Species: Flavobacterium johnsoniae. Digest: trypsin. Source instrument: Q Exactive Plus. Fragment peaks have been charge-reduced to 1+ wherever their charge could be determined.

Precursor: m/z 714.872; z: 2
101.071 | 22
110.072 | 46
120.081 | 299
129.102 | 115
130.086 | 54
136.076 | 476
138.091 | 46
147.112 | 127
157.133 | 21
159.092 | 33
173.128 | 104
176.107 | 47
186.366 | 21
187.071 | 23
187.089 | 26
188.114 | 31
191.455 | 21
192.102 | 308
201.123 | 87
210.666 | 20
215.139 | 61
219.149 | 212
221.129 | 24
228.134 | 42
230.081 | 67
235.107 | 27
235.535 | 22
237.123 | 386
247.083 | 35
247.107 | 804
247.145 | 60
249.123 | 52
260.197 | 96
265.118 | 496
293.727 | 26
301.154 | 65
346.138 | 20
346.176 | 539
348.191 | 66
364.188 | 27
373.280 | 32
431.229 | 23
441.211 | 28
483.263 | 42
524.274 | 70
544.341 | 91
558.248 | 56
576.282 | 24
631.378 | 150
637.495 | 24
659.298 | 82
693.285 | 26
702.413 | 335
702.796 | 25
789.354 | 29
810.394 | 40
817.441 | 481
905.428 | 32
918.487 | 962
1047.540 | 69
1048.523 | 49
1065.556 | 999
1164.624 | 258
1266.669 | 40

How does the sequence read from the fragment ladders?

The precursor is at m/z 714.872, its charge is 2+, and its neutral mass is 1427.729 Da.

Start at 19.018 (water plus a proton) and follow the y series from the C-terminus:
y1 147.112: +128.094 = K
y2 260.197: +113.085 = L/I
y3 373.280: +113.083 = L/I
y5 544.341: +171.061 = a gap that fits G + N (order open)
y6 631.378: +87.037 = S
y7 702.413: +71.035 = A
y8 817.441: +115.028 = D
y9 918.487: +101.046 = T
y10 1065.556: +147.069 = F
y11 1164.624: +99.068 = V
How far from the last y ion to MH+? 264.11 = a gap that fits T + Y (order open)

b series (read from the N-terminus; start 1.007, a proton):
b2 265.118: +264.111 = a gap that fits T + Y (order open)
b3 364.188: +99.070 = V

Combined: (264.111 Da)VFTDAS(171.061 Da)LLK. These steps give only the mass of each gap. L = Leu or Ile.

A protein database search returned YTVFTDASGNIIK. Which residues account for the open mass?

Gap 264.111 -> YT (264.111)
Gap 171.061 -> GN (171.064)
Whole peptide: calculated 1427.730 Da, measured 1427.729.

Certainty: confident
Ion assignments:
- 147.112: y1
- 260.197: y2
- 373.280: y3
- 544.341: y5
- 631.378: y6
- 702.413: y7
- 817.441: y8
- 918.487: y9
- 1065.556: y10
- 1164.624: y11
- 265.118: b2
- 364.188: b3
- 129.102: y1-H2O
- 130.086: y1-NH3
- 1047.540: y10-H2O
- 1048.523: y10-NH3
- 524.274: y10-H2O++
- 247.107: b2-H2O
- 346.176: b3-H2O
- 237.123: a2
- 173.128: int(TV-CO)
- 187.071: int(DA)
- 201.123: int(TV)
- 219.149: int(VF-CO)
- 221.129: int(FT-CO)
- 228.134: int(NI)
- 247.145: int(VF)
- 249.123: int(FT)
- 348.191: int(TVF)
- 120.081: imm F
- 136.076: imm Y